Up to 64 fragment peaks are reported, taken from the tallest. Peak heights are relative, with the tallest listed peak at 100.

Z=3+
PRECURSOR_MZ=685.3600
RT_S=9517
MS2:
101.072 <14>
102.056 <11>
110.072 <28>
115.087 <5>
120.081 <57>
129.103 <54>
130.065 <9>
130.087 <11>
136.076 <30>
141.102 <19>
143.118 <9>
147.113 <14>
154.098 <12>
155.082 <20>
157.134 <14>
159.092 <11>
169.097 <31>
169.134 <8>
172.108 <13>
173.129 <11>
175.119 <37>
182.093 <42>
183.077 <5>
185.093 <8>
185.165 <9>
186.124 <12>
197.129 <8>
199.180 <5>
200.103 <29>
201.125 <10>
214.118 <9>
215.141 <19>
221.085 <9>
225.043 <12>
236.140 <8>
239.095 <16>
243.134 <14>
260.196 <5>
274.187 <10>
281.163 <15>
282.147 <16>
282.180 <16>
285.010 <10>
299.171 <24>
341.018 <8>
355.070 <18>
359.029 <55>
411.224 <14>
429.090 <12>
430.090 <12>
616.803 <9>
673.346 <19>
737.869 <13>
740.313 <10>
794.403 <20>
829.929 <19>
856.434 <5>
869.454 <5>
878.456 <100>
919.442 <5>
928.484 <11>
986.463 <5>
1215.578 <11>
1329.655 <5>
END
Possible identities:
* QAVPALELGTAWEEVRER	high, 90%
Chemical formula: C90H144N26O29
Monoisotopic mass: 2053.0593 Da
From protein: Pre-mRNA-processing factor 40 homolog B (PRPF40B, Q6NWY9)
Fragment annotation:
175.119 y1
616.803 y10++
673.346 y11++
737.869 y12++
794.403 y13++
829.929 y14++
878.456 y15++
200.103 b2
299.171 b3
986.463 y7-NH3
1215.578 y10-NH3
869.454 y15-H2O++
182.093 b2-H2O
183.077 b2-NH3
281.163 b3-H2O
282.147 b3-NH3
101.072 a1
172.108 a2
282.180 PAL internal
411.224 PALE internal
102.056 E immonium
159.092 W immonium

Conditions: Taxon: Homo sapiens. Sample conditions: material: primary fibroblasts; treatment: untreated control; extract: nuclear protein fraction; method: LC-MS/MS Q Exactive, data-dependent, label-free. The peptides come from proteins digested with trypsin. Precursor fragmentation: HCD.